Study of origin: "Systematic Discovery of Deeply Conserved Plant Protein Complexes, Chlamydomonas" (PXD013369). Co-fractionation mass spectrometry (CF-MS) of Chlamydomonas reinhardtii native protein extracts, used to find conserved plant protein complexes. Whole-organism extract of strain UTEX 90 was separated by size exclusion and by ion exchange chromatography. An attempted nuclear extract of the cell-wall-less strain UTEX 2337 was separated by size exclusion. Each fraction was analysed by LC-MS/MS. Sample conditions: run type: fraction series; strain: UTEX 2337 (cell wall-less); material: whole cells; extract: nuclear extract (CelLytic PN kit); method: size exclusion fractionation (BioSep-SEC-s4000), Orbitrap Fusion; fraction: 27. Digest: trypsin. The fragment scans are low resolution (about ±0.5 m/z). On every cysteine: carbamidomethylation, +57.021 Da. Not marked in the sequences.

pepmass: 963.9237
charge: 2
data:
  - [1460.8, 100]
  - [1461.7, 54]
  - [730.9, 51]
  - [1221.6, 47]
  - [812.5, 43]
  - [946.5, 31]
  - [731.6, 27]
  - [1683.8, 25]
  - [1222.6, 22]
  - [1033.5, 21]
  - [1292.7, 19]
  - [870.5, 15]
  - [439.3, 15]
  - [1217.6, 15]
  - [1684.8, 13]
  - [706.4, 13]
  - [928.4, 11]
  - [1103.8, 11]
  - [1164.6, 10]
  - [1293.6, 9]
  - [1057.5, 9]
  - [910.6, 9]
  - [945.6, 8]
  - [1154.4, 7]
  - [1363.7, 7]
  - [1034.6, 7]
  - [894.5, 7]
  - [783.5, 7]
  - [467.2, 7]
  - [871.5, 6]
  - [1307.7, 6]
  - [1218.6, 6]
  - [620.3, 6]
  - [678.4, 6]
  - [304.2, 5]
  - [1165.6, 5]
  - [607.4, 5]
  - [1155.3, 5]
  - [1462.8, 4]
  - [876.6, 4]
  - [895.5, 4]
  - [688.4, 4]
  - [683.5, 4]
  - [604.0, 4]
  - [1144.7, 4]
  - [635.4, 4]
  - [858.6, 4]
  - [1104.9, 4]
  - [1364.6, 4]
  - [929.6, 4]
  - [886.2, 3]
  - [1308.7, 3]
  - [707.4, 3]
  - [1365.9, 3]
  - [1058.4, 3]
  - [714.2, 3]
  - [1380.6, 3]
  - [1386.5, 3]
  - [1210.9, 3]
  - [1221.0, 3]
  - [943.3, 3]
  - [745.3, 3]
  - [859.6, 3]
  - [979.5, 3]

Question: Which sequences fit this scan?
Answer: VGFYPAAGMYSYTCDPK (high)

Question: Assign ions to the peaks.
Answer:
mz,ion
304.2,b3
439.3,a4
467.2,b4
607.4,a6
620.3,y5
635.4,b6
678.4,a7
688.4,b7-H2O
706.4,b7
707.4,b7 isotope
730.9,y13++
783.5,y6
812.5,y14++
870.5,y7
871.5,y7 isotope
876.6,b9-H2O
886.2,y15++
894.5,b9
895.5,b9 isotope
1033.5,y8
1034.6,y8 isotope
1057.5,b10
1058.4,b10 isotope
1144.7,b11
1164.6,y9
1165.6,y9 isotope
1221.6,y10
1222.6,y10 isotope
1292.7,y11
1293.6,y11 isotope
1307.7,b12
1308.7,b12 isotope
1363.7,y12
1364.6,y12 isotope
1460.8,y13
1461.7,y13 isotope
1683.8,b15
1684.8,b15 isotope